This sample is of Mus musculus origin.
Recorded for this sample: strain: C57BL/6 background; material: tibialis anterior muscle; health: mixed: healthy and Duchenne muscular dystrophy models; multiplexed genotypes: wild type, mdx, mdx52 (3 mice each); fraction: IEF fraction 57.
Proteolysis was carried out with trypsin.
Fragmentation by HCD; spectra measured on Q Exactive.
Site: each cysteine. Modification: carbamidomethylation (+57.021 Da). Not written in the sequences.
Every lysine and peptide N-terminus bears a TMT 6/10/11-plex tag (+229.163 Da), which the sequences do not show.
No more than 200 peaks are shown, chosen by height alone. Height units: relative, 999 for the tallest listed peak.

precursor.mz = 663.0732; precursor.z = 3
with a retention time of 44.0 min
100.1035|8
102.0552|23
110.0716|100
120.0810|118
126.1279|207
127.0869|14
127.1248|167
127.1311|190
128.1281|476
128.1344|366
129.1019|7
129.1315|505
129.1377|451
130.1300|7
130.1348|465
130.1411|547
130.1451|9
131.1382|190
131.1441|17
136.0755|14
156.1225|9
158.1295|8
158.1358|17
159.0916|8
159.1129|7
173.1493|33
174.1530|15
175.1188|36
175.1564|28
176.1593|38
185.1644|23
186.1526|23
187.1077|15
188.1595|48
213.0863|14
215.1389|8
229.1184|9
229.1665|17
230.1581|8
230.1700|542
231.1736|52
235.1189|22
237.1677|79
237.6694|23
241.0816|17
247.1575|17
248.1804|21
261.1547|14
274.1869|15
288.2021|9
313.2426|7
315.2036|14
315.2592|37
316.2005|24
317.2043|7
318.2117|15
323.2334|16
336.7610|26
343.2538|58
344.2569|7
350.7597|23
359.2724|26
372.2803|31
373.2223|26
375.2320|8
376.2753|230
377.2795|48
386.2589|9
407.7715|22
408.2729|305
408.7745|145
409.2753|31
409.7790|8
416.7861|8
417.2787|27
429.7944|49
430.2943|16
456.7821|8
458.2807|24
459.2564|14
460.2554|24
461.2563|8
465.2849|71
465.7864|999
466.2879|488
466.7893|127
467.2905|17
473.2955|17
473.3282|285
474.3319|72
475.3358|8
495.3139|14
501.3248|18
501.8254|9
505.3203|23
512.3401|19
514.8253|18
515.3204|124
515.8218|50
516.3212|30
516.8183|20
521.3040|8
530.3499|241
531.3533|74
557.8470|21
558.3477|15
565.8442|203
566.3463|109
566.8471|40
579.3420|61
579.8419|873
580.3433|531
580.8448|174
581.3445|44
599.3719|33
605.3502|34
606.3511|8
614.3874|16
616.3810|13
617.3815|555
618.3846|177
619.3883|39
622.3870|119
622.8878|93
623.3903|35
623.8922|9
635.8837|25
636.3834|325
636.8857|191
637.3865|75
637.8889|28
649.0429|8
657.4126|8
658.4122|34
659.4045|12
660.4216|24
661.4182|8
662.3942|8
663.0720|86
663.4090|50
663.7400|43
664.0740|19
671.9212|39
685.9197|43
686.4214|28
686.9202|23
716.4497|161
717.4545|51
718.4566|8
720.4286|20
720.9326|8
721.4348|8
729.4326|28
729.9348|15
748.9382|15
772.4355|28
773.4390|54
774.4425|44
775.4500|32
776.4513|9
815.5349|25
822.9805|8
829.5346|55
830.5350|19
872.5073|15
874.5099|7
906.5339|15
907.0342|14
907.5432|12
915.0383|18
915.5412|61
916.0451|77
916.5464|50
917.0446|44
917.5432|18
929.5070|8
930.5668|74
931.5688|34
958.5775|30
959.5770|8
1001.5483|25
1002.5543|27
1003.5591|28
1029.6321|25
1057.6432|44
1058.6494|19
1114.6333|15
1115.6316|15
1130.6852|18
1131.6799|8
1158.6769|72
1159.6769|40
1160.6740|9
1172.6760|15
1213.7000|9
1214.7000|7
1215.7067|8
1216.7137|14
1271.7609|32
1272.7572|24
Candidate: LKDDVELVSGPK
Assignment confidence: confident, 99%
Formula: C81[13C]12H158N17[15N]3O26 | Source protein: Titin (Ttn, A2ASS6) | Order taken from the database: none
Fragment matches: 376.28: y1; 473.33: y2; 237.17: y2^2; 530.35: y3; 617.38: y4; 716.45: y5; 829.53: y6; 958.58: y7; 1057.64: y8; 1172.68: y9; 822.98: y11^2; 343.25: b1; 350.76: b2^2; 815.53: b3; 408.27: b3^2; 930.57: b4; 465.79: b4^2; 1029.63: b5; 515.32: b5^2; 1158.68: b6; 579.84: b6^2; 1271.76: b7; 636.38: b7^2; 685.92: b8^2; 729.43: b9^2; 512.34: y3-H2O; 599.37: y4-H2O; 456.78: b4-H2O^2; 720.43: b9-H2O^2; 748.94: b10-H2O^2; 315.26: a1; 1130.69: a6; 663.07: prec^3; 159.11: internal VS-CO; 187.11: internal VS; 229.12: internal VE; 473.30: internal KD; 102.06: immonium E; 230.17: tag ion; 126.13: reporter; 127.12: reporter; 127.13: reporter; 128.13: reporter; 128.13: reporter; 129.13: reporter; 129.14: reporter; 130.13: reporter; 130.13: reporter; 130.14: reporter; 130.15: reporter; 131.14: reporter; 131.14: reporter; 231.17: tag ion 13C; 237.67: y2^2 13C; 344.26: b1 13C; 377.28: y1 13C; 408.77: b3^2 13C; 409.28: b3^2 13C2; 409.78: b3^2 13C3; 466.29: b4^2 13C; 466.79: b4^2 13C2; 467.29: b4^2 13C3; 474.33: y2 13C; 475.34: y2 13C2; 515.82: b5^2 13C; 516.32: b5^2 13C2; 516.82: b5^2 13C3; 531.35: y3 13C; 580.34: b6^2 13C; 580.84: b6^2 13C2; 581.34: b6^2 13C3; 618.38: y4 13C; 619.39: y4 13C2; 636.89: b7^2 13C; 637.39: b7^2 13C2; 637.89: b7^2 13C3; 663.41: prec^3 13C; 663.74: prec^3 13C2; 664.07: prec^3 13C3; 686.42: b8^2 13C; 686.92: b8^2 13C2; 717.45: y5 13C; 718.46: y5 13C2; 720.93: b9-H2O^2 13C; 721.43: b9-H2O^2 13C2; 729.93: b9^2 13C; 830.54: y6 13C; 931.57: b4 13C; 959.58: y7 13C; 1058.65: y8 13C; 1131.68: a6 13C; 1159.68: b6 13C; 1160.67: b6 13C2; 1272.76: b7 13C